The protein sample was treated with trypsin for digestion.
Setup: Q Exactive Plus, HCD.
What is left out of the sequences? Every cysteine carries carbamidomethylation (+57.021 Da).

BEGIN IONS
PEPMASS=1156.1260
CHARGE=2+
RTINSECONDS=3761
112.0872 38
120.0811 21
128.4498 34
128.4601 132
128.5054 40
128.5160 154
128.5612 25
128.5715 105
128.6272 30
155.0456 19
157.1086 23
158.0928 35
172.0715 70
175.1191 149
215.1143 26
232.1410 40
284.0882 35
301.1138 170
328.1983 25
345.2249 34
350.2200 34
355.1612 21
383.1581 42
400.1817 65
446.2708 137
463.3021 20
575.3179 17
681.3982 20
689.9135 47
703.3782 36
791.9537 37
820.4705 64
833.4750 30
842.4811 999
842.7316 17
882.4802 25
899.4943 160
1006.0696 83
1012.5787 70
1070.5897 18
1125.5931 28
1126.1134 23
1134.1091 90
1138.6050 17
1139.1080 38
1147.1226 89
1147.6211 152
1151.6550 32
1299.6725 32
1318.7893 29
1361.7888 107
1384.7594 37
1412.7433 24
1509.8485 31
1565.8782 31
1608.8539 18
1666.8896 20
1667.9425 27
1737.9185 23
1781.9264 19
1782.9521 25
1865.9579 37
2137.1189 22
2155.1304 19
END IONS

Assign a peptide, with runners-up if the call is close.
  GNEVLDTGFPIRIPVGAETLGR (0.99)

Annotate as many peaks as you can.
immonium R-NH3 = 112.0872, immonium F = 120.0811, b2-NH3 = 155.0456, y1-H2O = 157.1086, y1-NH3 = 158.0928, b2 = 172.0715, y1 = 175.1191, y2-NH3 = 215.1143, y2 = 232.1410, b3-NH3 = 284.0882, b3 = 301.1138, y3-NH3 = 328.1983, y3 = 345.2249, b4-NH3 = 383.1581, b4 = 400.1817, y4 = 446.2708, y5 = 575.3179, y13-NH3++ = 681.3982, y13++ = 689.9135, y7 = 703.3782, y15++ = 791.9537, y16-H2O++ = 833.4750, y16++ = 842.4811, y9 = 899.4943, y19++ = 1006.0696, y10 = 1012.5787, y20++ = 1070.5897, prec-H2O++ = 1147.1226, prec-NH3++ = 1147.6211, y11-NH3 = 1151.6550, b12 = 1299.6725, y13-NH3 = 1361.7888, a13 = 1384.7594, b13 = 1412.7433, y15-NH3 = 1565.8782, b15 = 1608.8539, b18 = 1865.9579, b21 = 2137.1189

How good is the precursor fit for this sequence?
Calculation gives m/z 1156.1239, hence an error of +1.8 ppm.

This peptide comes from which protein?
ATP synthase subunit beta (F6KMX5), residues 20 to 41.

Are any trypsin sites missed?
n = 1; after R12.

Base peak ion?
Peak at m/z 842.4811, assigned y16++: the last 16 residues (TGFPIRIPVGAETLGR), charge 2+.